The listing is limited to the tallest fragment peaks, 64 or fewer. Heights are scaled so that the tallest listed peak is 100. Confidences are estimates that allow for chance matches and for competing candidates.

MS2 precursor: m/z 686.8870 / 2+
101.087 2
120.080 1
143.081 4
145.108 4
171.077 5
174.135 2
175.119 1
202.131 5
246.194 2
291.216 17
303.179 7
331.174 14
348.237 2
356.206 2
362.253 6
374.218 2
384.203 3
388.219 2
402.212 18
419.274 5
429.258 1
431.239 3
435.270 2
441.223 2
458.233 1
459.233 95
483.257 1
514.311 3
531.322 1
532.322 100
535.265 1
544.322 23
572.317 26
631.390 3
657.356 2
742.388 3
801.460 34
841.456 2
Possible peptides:
1. [+144.1021]-GEAGIP[+15.9949]GVP[+15.9949]GAK[+144.1021] | likely
Observed mass: 1371.759 Da
What each peak is: [(143.081, "internal-P[+15.9949]G-CO"), (145.108, "whole tag"), (171.077, "internal-P[+15.9949]G"), (174.135, "a1"), (202.131, "b1"), (291.216, "y1"), (303.179, "a2"), (331.174, "b2"), (362.253, "y2"), (374.218, "a3"), (384.203, "b3-H2O"), (402.212, "b3"), (419.274, "y3"), (431.239, "a4"), (441.223, "b4-H2O"), (459.233, "b4"), (514.311, "y4-H2O"), (532.322, "y4"), (544.322, "a5"), (572.317, "b5"), (631.390, "y5"), (742.388, "b7"), (801.460, "y7"), (841.456, "b8")]

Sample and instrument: The sample was prepared from Homo sapiens. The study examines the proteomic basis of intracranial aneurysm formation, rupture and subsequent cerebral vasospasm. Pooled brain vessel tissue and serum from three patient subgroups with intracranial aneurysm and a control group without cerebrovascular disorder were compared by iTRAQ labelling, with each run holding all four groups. The peptides result from digestion with trypsin. Acquisition: HCD on LTQ Orbitrap.